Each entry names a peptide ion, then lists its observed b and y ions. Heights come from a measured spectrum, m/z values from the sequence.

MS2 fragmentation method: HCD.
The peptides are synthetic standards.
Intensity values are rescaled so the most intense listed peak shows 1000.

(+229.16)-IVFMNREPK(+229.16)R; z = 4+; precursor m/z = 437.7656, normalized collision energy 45
175.119 / 840 y(1)
266.692 / 20 y(2)^2+
315.218 / 250 y(3)^2+
343.254 / 1000 b(1)
379.740 / 50 y(4)^2+
436.247 / 20 y(8)^3+
442.323 / 720 b(2)
469.269 / 30 y(9)^3+
495.791 / 50 b(6)^2+
525.314 / 20 b(9)^3+
560.313 / 20 b(7)^2+
580.332 / 30 y(7)^2+
589.391 / 250 b(3)
629.430 / 30 y(3)
653.866 / 30 y(8)^2+
703.400 / 20 y(9)^2+
720.432 / 60 b(4)
834.474 / 30 b(5)

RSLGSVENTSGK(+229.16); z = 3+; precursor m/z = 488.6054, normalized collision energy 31
260.668 / 60 y(3)^2+
357.224 / 20 b(3)
376.276 / 260 y(1)
414.246 / 30 b(4)
422.220 / 20 b(8)^2+
433.297 / 1000 y(2)
472.743 / 140 b(9)^2+
501.278 / 300 b(5)
520.329 / 780 y(3)
600.346 / 570 b(6)
621.377 / 150 y(4)
729.389 / 640 b(7)
735.420 / 80 y(5)
843.432 / 360 b(8)
944.480 / 40 b(9)

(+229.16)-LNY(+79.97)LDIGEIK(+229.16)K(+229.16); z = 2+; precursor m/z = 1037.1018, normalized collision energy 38
343.254 / 660 b(1)
376.276 / 620 y(1)
457.297 / 520 b(2)
516.845 / 60 y(5)^2+
573.387 / 230 y(6)^2+
630.900 / 40 y(7)^2+
700.327 / 340 b(3)
733.534 / 470 y(2)
813.411 / 160 b(4)
846.618 / 320 y(3)
849.468 / 190 b(10)^2+
865.978 / 80 y(10)^2+
928.438 / 1000 b(5)
975.660 / 110 y(4)
1032.682 / 580 y(5)
1041.522 / 190 b(6)
1098.543 / 80 b(7)
1145.766 / 690 y(6)
1227.586 / 210 b(8)
1260.793 / 280 y(7)
1340.670 / 90 b(9)
1373.877 / 110 y(8)
1697.928 / 40 b(10)
1730.949 / 80 y(10)

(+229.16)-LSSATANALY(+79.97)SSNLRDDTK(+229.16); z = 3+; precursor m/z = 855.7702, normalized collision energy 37
343.254 / 760 b(1)
376.276 / 740 y(1)
430.286 / 320 b(2)
432.243 / 130 y(5)^2+
477.323 / 1000 y(2)
488.785 / 200 y(6)^2+
517.318 / 270 b(3)
545.806 / 130 y(7)^2+
588.355 / 430 b(4)
589.322 / 100 y(8)^2+
592.350 / 380 y(3)
632.838 / 180 y(9)^2+
689.403 / 390 b(5)
707.377 / 320 y(4)
760.440 / 280 b(6)
810.895 / 110 y(11)^2+
874.483 / 330 b(7)
938.954 / 250 y(14)^2+
945.520 / 360 b(8)
987.480 / 190 b(16)^2+
989.478 / 130 y(15)^2+
1044.994 / 320 b(17)^2+
1058.604 / 130 b(9)
1112.028 / 190 y(18)^2+

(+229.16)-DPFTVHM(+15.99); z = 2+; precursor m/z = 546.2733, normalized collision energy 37
166.053 / 160 y(1)
303.112 / 320 y(2)
345.197 / 570 b(1)
402.181 / 20 y(3)
442.250 / 90 b(2)
463.750 / 50 b(6)^2+
589.318 / 310 b(3)
690.366 / 1000 b(4)
747.349 / 30 y(6)
789.434 / 710 b(5)

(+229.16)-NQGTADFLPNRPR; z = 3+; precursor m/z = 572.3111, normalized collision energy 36
175.119 / 180 y(1)
272.172 / 170 y(2)
320.188 / 320 y(5)^2+
344.213 / 120 b(1)
376.730 / 70 y(6)^2+
450.264 / 640 y(7)^2+
472.272 / 100 b(2)
507.778 / 30 y(8)^2+
529.293 / 130 b(3)
542.316 / 50 y(4)
543.296 / 50 y(9)^2+
622.331 / 660 y(11)^2+
630.341 / 130 b(4)
639.369 / 500 y(5)
701.378 / 60 b(5)
752.453 / 40 y(6)
816.405 / 1000 b(6)
899.521 / 60 y(7)
963.473 / 320 b(7)
1076.557 / 70 b(8)

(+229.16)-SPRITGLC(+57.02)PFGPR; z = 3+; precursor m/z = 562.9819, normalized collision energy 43
175.119 / 551 y(1)
272.172 / 184 y(2)
285.682 / 398 b(3)^2+
287.161 / 61 y(5)^2+
317.202 / 1000 b(1)
329.193 / 357 y(3)
342.224 / 10 b(4)^2+
392.748 / 31 b(5)^2+
421.258 / 418 b(6)^2+
476.262 / 296 y(4)
477.800 / 571 b(7)^2+
557.816 / 500 b(8)^2+
570.356 / 31 b(3)
573.314 / 949 y(5)
606.342 / 92 b(9)^2+
679.876 / 31 b(10)^2+
685.872 / 82 y(12)^2+
708.387 / 51 b(11)^2+
733.345 / 377 y(6)
841.509 / 122 b(6)
846.429 / 102 y(7)
903.451 / 418 y(8)
954.593 / 82 b(7)
1004.498 / 449 y(9)
1114.624 / 61 b(8)
1117.582 / 265 y(10)

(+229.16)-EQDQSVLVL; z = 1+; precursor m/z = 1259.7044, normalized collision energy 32
359.213 / 200 b(1)
487.271 / 170 b(2)
602.298 / 840 b(3)
730.357 / 390 b(4)
817.389 / 850 b(5)
916.457 / 900 b(6)
1029.541 / 1000 b(7)
1128.610 / 510 b(8)